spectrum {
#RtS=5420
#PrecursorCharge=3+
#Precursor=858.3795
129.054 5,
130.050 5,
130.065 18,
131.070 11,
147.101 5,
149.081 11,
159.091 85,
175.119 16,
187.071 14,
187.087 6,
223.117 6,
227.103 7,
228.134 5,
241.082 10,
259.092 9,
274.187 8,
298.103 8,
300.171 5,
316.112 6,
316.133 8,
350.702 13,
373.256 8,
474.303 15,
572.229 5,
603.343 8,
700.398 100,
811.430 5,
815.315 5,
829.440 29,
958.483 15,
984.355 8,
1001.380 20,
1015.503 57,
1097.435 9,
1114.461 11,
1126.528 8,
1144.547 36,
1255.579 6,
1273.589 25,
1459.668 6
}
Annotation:
mz,ion
175.119,y1 +R
274.187,y2 +V
373.256,y3 +V
474.303,y4 +T
603.343,y5 +E
700.398,y6 +P
350.702,y6++
829.440,y7 +E
958.483,y8 +E
1015.503,y9 +G
1144.547,y10 +E
1273.589,y11 +E
1459.668,y12 +W
228.134,b2 +LN
572.229,b5 +NDD
815.315,b7 +QD
1001.380,b9 +AD
1114.461,b10 +L
811.430,y7-H2O
1126.528,y10-H2O
1255.579,y11-H2O
984.355,b9-NH3
1097.435,b10-NH3
187.071,int(DA)
227.103,int(EP)
241.082,int(EE-H2O)
259.092,int(EE)
298.103,int(EEG-H2O)
300.171,int(LW)
316.112,int(EEG)
159.091,W immonium
Peptide: LNNDDQDADLWEEGEEPETVVR
Estimated confidence: 99%
Alternative assignments: none
Modified residues: none
Elemental formula: C107H161N29O45
Monoisotopic mass: 2572.1201 Da
Precursor mass error: -1.3 ppm
Backbone bonds with an ion: 16 of 21
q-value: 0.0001
From protein: Putative rRNA methyltransferase (AXG93_1774s1070, A0A176W1Q6)
Position in protein: 520-541
Observed mass: 2572.117 Da

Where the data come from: Sample organism: Marchantia polymorpha. Digestion enzyme: trypsin. Fragmentation was carried out by HCD, with Orbitrap Exploris 480 as the instrument.